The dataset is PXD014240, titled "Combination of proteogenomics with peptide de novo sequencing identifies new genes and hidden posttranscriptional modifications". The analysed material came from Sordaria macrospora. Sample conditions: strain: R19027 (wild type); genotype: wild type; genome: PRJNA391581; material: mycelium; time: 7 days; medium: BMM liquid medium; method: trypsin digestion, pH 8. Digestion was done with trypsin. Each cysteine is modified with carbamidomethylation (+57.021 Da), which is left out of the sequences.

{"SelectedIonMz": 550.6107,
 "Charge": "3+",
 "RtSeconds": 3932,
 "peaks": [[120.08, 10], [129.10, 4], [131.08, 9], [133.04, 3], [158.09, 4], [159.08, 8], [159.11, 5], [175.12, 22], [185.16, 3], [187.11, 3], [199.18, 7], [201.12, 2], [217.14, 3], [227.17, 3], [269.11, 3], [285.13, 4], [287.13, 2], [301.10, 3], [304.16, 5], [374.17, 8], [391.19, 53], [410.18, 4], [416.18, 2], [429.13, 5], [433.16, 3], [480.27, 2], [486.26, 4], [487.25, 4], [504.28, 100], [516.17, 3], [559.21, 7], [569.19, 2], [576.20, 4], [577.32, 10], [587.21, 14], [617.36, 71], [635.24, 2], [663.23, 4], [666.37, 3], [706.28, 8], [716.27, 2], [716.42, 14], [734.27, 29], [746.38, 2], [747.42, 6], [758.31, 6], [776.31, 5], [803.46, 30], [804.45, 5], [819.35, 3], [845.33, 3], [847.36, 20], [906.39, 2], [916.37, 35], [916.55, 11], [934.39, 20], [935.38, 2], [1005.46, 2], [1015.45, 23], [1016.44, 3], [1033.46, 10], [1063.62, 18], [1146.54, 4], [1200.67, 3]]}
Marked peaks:
120.08  imm F
131.08  a2
133.04  imm C(cam)
158.09  y1-NH3
159.08  b2
159.11  internal SV-CO
175.12  y1
187.11  internal SV
199.18  internal IL-CO
201.12  internal IS
227.17  internal IL
269.11  internal MH
285.13  internal HF
287.13  y2-NH3
301.10  b3-H2O
304.16  y2
374.17  y3-NH3
391.19  y3
486.26  y4-H2O
487.25  y4-NH3
504.28  y4
516.17  internal SCMH
559.21  a5
569.19  b5-H2O
576.20  internal CMHF
587.21  b5
617.36  y5
666.37  y11(2+)
706.28  a6
716.27  b6-H2O
716.42  y6
734.27  b6
746.38  y12(2+)
803.46  y7
847.36  b7
916.37  b8-H2O
916.55  y8
934.39  b8
1005.46  a9
1015.45  b9-H2O
1033.46  b9
1063.62  y9
1146.54  b10
1200.67  y10
Top candidate: ASCMHFISVILSER, 0.99
Modified residues: only the fixed ones; Calculated mass: 1648.8065 Da; Precursor mass error: +2.3 ppm; Bond coverage: 12 of 13; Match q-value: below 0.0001; Neutral mass: 1648.810 Da; Order not fixed by the main ion series: A1-S2